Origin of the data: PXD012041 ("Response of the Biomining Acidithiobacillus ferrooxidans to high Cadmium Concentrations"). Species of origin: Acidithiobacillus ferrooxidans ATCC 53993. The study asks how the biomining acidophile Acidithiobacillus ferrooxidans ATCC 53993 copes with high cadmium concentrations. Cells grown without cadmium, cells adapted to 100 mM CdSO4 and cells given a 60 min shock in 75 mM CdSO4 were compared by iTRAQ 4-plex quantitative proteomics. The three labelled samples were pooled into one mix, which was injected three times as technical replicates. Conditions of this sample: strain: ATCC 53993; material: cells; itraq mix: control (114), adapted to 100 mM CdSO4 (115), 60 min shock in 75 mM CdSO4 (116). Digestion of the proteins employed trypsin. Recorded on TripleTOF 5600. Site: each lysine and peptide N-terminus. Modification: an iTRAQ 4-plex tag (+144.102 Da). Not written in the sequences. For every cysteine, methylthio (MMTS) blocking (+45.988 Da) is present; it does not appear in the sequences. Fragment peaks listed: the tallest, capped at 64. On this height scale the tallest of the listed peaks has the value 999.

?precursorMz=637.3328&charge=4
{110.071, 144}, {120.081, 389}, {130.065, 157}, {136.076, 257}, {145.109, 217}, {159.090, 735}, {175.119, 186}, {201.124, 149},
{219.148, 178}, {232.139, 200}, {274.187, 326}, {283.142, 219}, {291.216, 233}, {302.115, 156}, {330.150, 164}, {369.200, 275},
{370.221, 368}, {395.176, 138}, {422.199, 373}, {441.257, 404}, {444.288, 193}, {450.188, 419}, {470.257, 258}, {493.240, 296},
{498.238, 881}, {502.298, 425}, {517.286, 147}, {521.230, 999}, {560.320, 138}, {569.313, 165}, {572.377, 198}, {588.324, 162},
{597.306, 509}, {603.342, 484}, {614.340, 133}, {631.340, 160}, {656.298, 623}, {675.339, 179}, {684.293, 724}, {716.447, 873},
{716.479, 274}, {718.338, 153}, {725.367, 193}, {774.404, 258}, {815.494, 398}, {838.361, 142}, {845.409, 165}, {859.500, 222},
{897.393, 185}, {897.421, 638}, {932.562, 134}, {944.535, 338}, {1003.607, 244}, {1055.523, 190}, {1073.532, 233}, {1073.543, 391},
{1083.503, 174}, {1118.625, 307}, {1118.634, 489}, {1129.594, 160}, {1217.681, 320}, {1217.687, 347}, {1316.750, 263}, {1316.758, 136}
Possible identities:
#1 SHEVQGDWFVVDATDKVLGR 99%
Modified residues: only the fixed ones
Elemental formula: C108[13C]6H176N30[15N]2O34
Matched intensity: 36%
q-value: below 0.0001
Protein match: Large ribosomal subunit protein uL13 (rplM, B5EQH8)
Protein's organism: Acidithiobacillus ferrooxidans
Order not shown by the fragments: G6-D7, T14-D15, V17-G19
Ion assignments:
| m/z | ion |
|---|---|
| 110.071 | immonium H |
| 120.081 | immonium F |
| 145.109 | cleaved tag |
| 159.090 | immonium W |
| 175.119 | y(1)+ |
| 232.139 | b(1)+ |
| 369.200 | b(2)+ |
| 444.288 | y(4)+ |
| 470.257 | a(3)+ |
| 498.238 | b(3)+ |
| 502.298 | y(8)++ |
| 569.313 | a(4)+ |
| 597.306 | b(4)+ |
| 716.479 | y(5)+ |
| 725.367 | b(5)+ |
| 897.421 | b(7)+ |
| 932.562 | y(7)+ |
| 1003.607 | y(8)+ |
| 1083.503 | b(8)+ |
| 1118.625 | y(9)+ |
| 1217.687 | y(10)+ |
| 1316.758 | y(11)+ |